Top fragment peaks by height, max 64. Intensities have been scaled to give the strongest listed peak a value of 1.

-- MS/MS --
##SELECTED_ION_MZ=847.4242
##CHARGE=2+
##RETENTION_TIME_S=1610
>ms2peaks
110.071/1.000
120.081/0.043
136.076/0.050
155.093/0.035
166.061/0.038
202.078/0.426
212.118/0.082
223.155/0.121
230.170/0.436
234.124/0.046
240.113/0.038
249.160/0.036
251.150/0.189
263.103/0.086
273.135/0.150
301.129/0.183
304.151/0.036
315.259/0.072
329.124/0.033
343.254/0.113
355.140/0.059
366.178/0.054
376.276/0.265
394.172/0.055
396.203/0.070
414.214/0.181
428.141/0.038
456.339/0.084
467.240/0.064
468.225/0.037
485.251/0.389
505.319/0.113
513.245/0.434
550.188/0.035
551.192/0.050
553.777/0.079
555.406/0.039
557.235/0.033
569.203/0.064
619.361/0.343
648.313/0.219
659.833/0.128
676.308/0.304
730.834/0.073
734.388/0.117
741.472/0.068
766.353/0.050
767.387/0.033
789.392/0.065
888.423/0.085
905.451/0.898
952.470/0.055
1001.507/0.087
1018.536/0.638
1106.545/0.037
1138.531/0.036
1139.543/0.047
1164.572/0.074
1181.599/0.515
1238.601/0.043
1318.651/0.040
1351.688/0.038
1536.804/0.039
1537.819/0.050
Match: FDLHYIGNDNEK(tmt) (very high, 99%)
Modifications: a TMT 6/10/11-plex tag on K12 | Elemental formula: C73[13C]4H113N18[15N]O24 | Calculated mass: 1692.8310 Da | Bonds covered: 9 of 11 | Protein: Threonine--tRNA ligase (thrS, A0A1Z3W040) | Protein positions: 498-509 | Measured neutral mass: 1692.834 Da
Peaks accounted for: 110.071 [immonium H], 120.081 [immonium F], 136.076 [immonium Y], 223.155 [int LH-CO], 230.170 [intact tag], 251.150 [int LH], 263.103 [b2], 273.135 [int HY-CO], 301.129 [int HY], 366.178 [int DLH], 376.276 [y1], 414.214 [int LHY], 485.251 [a4], 505.319 [y2], 513.245 [b4], 619.361 [y3], 648.313 [a5], 659.833 [y9++], 676.308 [b5], 734.388 [y4], 789.392 [b6], 888.423 [y6-NH3], 905.451 [y6], 1001.507 [y7-NH3], 1018.536 [y7], 1164.572 [y8-NH3], 1181.599 [y8], 1318.651 [y9]

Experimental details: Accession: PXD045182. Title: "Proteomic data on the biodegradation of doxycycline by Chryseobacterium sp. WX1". The sample derives from Chryseobacterium sp. P567. Experimental condition: strain: WX1; material: cells; time: 24 h; medium: doxycycline degradation medium. Protease for the digest: trypsin. Instrument used: Orbitrap Exploris 480. Fragmentation used: HCD.